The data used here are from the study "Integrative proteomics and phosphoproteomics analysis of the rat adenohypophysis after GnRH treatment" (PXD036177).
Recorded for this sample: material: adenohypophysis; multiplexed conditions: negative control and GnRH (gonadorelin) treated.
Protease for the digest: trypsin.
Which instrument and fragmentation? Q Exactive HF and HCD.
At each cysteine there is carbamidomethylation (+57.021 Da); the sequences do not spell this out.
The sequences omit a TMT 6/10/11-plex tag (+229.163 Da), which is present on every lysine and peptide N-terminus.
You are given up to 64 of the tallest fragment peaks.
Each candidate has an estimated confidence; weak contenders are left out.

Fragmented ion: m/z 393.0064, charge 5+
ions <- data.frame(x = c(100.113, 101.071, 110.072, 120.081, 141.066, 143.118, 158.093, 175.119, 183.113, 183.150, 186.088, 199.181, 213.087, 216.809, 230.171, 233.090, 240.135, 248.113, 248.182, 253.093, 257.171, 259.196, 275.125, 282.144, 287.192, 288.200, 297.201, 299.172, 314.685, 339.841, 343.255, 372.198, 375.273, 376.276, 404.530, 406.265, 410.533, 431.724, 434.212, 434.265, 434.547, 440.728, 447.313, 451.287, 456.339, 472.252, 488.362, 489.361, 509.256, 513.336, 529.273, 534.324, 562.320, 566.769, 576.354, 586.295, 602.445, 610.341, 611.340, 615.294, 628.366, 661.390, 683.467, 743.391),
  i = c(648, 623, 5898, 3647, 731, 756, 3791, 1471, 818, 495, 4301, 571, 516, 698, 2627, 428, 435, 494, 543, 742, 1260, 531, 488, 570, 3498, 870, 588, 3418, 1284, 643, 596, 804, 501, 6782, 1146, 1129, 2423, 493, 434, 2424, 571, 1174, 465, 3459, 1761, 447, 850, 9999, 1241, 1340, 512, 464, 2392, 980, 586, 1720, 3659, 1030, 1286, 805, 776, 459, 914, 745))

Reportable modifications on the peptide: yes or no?
Yes, specifically deamidation on N10.

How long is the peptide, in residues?
A total of 13 residues.

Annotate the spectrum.
101.071 is immonium Q, 110.072 is immonium H, 120.081 is immonium F, 213.087 is internal PD, 230.171 is intact tag, 253.093 is internal DH, 257.171 is y2^2, 259.196 is a1, 275.125 is internal HH, 287.192 is b1, 299.172 is internal QVA, 314.685 is y3^2, 339.841 is y6^3, 372.198 is y4^2, 376.276 is y1, 406.265 is a2, 410.533 is y8^3, 431.724 is y5-H2O^2, 434.212 is y9^3, 434.265 is b2, 434.547 is y9^3 isotope, 440.728 is y5^2, 509.256 is y6^2, 513.336 is y2, 534.324 is a3, 562.320 is b3, 566.769 is y7^2, 611.340 is y3-NH3, 615.294 is y8^2, 628.366 is y3, 661.390 is b4, 743.391 is y4

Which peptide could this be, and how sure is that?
{"GFQVAPDHHN[+0.9840]DHK": "99%"}

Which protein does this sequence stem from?
Cytoplasmic aconitate hydratase (Aco1, Q63270), residues 401 to 413.

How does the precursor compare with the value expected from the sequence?
The m/z should be 393.0064 in theory, so the error is 0.0 ppm.

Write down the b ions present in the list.
b1, b2, b3 and b4.